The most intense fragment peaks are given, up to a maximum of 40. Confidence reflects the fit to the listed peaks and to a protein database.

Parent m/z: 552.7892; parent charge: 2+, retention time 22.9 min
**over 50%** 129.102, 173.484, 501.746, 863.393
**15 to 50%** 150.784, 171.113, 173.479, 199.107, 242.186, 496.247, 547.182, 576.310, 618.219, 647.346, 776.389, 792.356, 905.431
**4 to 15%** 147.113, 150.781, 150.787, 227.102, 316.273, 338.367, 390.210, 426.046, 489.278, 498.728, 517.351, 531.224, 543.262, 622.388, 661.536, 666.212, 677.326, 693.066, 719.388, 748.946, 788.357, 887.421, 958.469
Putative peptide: LKADC(+57.02)EAAVK, 0.99
PTMs: carbamidomethylation on C5
Error: -0.6 ppm
Share of listed intensity explained: 31%
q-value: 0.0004
Protein: Ketoreductase domain-containing protein (CHLRE_07g315750v5, A8I6B9)
Position in protein: 72-81
Observed mass: 1103.564 Da
Interpreted peaks: 129.102 -> y1-H2O, 863.393 -> y8, 496.247 -> y9(2+), 792.356 -> y7, 242.186 -> b2, 788.357 -> b7, 677.326 -> y6, 147.113 -> y1, 958.469 -> b9
Further peaks fit a co-eluting peptide: TPEEASVNTR (2+), giving 199.107 -> b2, 390.210 -> y3, 489.278 -> y4, 576.310 -> y5, 647.346 -> y6, 776.389 -> y7, 905.431 -> y8

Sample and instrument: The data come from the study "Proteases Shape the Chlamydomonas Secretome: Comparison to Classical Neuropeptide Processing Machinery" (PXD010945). Source organism: Chlamydomonas reinhardtii. Experimental condition: material: soluble secretome of mating gametes; extract: SDS-PAGE gel slice, tryptic digest. The peptides come from proteins digested with trypsin. Instrument: Orbitrap Fusion; fragmentation: HCD.